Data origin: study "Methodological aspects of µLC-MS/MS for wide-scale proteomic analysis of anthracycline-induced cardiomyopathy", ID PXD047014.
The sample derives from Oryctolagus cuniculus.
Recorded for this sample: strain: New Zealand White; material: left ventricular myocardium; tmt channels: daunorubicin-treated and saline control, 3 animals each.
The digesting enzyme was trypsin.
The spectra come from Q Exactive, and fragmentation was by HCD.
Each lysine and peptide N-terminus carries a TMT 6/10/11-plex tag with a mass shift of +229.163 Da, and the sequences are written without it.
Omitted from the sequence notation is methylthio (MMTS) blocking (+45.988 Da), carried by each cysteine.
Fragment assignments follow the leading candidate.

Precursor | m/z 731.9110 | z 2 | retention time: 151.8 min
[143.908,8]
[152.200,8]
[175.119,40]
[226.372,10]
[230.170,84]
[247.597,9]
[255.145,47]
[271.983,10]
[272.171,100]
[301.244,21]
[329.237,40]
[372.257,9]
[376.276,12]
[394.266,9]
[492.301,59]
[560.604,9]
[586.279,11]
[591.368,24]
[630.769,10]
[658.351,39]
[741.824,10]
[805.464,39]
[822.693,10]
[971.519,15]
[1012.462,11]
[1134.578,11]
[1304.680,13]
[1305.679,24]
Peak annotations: 175.119 is y1 +R, 272.171 is y2 +P, 658.351 is y6, 971.519 is y9 +VVD, 1134.578 is y10 +Y, 329.237 is b1 +V, 492.301 is b2 +Y, 591.368 is b3 +V, 805.464 is b5 +VD, 255.145 is y2-NH3, 301.244 is a1, 230.170 is intact tag
Peptide call: VYVVDVASEPR
Match confidence: very strong
PTMs: only the fixed ones | Molecular formula: C63[13C]4H108N15[15N]O20 | Calculated mass: 1461.8030 Da | Precursor error: +3.0 ppm | Intensity explained: 75% | Bonds covered: 6 of 10 | From protein: Methanethiol oxidase (SELENBP1, A0A5F9D1J7) | Location: 129-139 | Precursor neutral mass: 1461.807 Da